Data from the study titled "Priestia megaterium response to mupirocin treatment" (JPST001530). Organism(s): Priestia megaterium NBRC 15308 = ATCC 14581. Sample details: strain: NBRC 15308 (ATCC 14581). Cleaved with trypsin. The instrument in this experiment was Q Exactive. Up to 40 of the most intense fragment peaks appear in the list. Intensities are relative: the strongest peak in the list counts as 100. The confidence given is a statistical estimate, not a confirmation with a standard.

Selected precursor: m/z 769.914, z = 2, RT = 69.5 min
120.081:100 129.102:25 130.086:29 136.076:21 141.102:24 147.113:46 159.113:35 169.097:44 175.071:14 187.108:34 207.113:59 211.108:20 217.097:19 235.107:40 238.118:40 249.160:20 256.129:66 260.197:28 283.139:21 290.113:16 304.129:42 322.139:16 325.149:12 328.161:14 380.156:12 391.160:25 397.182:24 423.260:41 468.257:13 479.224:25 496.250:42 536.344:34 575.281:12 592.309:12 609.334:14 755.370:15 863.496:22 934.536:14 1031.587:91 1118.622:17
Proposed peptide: VSSFSPANNVIYLK
Confidence in the match: confident
Elemental formula: C71H111N17O21
Monoisotopic mass: 1537.8140 Da
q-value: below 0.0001
Protein's organism: Priestia megaterium
Observed mass: 1537.813 Da
Order not shown by the fragments: V1-S2, S3-F4, N8-V10
What each peak is:
- 147.113: y(1) +K
- 260.197: y(2) +L
- 423.260: y(3) +Y
- 536.344: y(4) +I
- 863.496: y(7) +NNV
- 934.536: y(8) +A
- 1031.587: y(9) +P
- 1118.622: y(10) +S
- 187.108: b(2) +VS
- 129.102: y(1)-H2O
- 130.086: y(1)-NH3
- 169.097: b(2)-H2O
- 256.129: b(3)-H2O
- 159.113: a(2)
- 175.071: internal-SS
- 207.113: internal-SF-CO
- 217.097: internal-SF-H2O
- 235.107: internal-SF
- 283.139: internal-PAN
- 304.129: internal-SSF-H2O
- 322.139: internal-SSF
- 328.161: internal-NNV
- 397.182: internal-PANN
- 496.250: internal-PANNV
- 609.334: internal-PANNVI
- 120.081: imm(F)
- 136.076: imm(Y)